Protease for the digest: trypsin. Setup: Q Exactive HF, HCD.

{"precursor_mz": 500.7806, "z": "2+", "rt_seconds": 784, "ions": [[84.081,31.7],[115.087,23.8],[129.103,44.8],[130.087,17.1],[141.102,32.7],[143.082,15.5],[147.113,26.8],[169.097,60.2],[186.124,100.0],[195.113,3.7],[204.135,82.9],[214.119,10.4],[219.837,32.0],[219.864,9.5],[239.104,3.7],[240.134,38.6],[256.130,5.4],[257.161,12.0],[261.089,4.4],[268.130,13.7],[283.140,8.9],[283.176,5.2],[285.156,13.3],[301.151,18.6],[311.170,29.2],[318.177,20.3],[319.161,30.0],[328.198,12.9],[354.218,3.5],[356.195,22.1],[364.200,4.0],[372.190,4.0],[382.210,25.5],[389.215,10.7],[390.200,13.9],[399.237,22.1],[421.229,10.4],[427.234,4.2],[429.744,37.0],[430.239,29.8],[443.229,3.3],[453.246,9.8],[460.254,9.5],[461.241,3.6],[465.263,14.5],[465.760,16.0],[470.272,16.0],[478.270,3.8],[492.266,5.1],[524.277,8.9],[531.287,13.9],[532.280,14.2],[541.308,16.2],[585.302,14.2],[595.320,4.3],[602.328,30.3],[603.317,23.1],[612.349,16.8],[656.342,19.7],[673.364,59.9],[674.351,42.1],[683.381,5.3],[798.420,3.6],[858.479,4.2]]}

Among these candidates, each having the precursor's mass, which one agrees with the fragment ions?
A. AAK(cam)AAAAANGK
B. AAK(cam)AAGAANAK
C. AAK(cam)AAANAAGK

Option A. How many b and y ions match? 18 for A, 11 for B and 14 for C.

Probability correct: 0.90
Peak identities:
y1	147.11
y2	204.14
y3	318.18
y4	389.22
y5	460.25
y6	531.29
y7	602.33
y8	673.36
y9	858.48
y9 2+	429.74
y10 2+	465.26
b2	143.08
b3	328.20
b4	399.24
b5	470.27
b6	541.31
b7	612.35
b8	683.38
y1-H2O	129.10
y1-NH3	130.09
y2-H2O	186.12
y3-NH3	301.15
y4-NH3	372.19
y5-NH3	443.23
y7-NH3	585.30
y8-NH3	656.34
y9-NH3 2+	421.23
b3-NH3	311.17
b4-NH3	382.21
b5-NH3	453.25
b6-NH3	524.28
b7-NH3	595.32
a2	115.09
prec-NH3 2+	492.27
internal AAA	214.12
internal AK(cam)	257.16
internal AAAA	285.16
immonium K-NH3	84.08
y10 2+ M+1	465.76